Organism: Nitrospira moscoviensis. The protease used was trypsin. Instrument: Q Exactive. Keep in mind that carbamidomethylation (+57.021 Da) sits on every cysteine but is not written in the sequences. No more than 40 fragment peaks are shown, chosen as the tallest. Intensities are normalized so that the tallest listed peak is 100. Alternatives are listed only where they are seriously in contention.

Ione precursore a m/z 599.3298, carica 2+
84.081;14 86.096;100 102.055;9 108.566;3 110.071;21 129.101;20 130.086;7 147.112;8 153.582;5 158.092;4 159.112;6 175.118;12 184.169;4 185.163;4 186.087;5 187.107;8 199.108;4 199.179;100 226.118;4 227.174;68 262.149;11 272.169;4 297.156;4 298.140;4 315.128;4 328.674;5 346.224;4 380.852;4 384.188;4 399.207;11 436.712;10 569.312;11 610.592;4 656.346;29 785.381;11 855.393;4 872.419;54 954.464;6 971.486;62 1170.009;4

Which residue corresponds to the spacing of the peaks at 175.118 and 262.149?
The residue matching the gap of 87.031 is serine (S), residue mass 87.032.

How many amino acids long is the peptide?
Length: 11 residues.

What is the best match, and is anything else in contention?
{"LIVSESGIHSR": "99%"}

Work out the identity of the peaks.
a2 = 199.179, Imm-L/I = 86.096, b2 = 227.174, y9 = 971.486, y8 = 872.419, y6 = 656.346, Imm-H = 110.071, y1 = 175.118, y3 = 399.207, y5 = 569.312, y2 = 262.149, y7 = 785.381, y8^2 = 436.712, Imm-E = 102.055, internal-VS = 187.107, internal-VS-CO = 159.112, y9-NH3 = 954.464, y6^2 = 328.674, y1-NH3 = 158.092, y8-NH3 = 855.393, y7-H2O^2 = 384.188

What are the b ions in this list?
b2.

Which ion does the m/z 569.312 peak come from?
Ion y5 is the peak at m/z 569.312: the last 5 residues (GIHSR), charge 1+.